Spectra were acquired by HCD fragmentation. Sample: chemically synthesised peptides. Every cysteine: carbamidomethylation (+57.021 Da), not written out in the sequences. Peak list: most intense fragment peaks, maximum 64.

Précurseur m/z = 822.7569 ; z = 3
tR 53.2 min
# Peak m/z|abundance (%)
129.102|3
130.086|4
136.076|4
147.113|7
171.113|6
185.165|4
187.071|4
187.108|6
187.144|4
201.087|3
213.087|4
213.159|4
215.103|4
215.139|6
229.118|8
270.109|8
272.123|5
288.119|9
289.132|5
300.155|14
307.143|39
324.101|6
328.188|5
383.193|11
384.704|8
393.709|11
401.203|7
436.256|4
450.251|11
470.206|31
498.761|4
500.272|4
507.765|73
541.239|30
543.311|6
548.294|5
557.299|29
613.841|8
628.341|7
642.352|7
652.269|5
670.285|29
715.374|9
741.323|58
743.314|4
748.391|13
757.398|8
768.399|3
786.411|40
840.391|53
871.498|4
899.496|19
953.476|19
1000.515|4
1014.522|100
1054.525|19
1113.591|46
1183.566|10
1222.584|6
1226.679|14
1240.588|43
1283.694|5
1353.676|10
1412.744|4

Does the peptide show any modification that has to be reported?
No modifications to list.

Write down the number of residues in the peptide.
23 residues in total.

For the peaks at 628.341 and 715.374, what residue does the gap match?
The observed gap, 87.033, agrees with the residue mass of serine (S), 87.032.

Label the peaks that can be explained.
147.113	y1 +K
307.143	y2 +C
470.206	y3 +Y
541.239	y4 +A
670.285	y5 +E
741.323	y6 +A
840.391	y7 +V
953.476	y8 +L
1054.525	y9 +T
1183.566	y10 +E
1240.588	y11 +G
1353.676	y12 +L
628.341	b6
715.374	b7 +S
786.411	b8 +A
393.709	b8++
899.496	b9 +I
450.251	b9++
1014.522	b10 +D
507.765	b10++
1113.591	b11 +V
557.299	b11++
1226.679	b12 +L
613.841	b12++
1283.694	b13 +G
642.352	b13++
1412.744	b14 +E
757.398	b15++ +T
129.102	y1-H2O
130.086	y1-NH3
289.132	y2-H2O
1222.584	y11-H2O
768.399	b8-H2O
384.704	b8-H2O++
498.761	b10-H2O++
548.294	b11-H2O++
748.391	b15-H2O++
871.498	a9
171.113	internal-LG
185.165	internal-VL-CO
187.071	internal-GE
187.108	internal-DV-CO
187.144	internal-TL-CO
201.087	internal-EA
213.159	internal-VL
215.103	internal-DV
215.139	internal-TL
229.118	internal-ID
270.109	internal-EAS-H2O
272.123	internal-AEA
288.119	internal-EAS
300.155	internal-AID
324.101	internal-YC
328.188	internal-IDV
401.203	internal-LGET
136.076	imm. Y

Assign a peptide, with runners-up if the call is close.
{"ALREASSAIDVLGETLVAEAYCK": "very high"}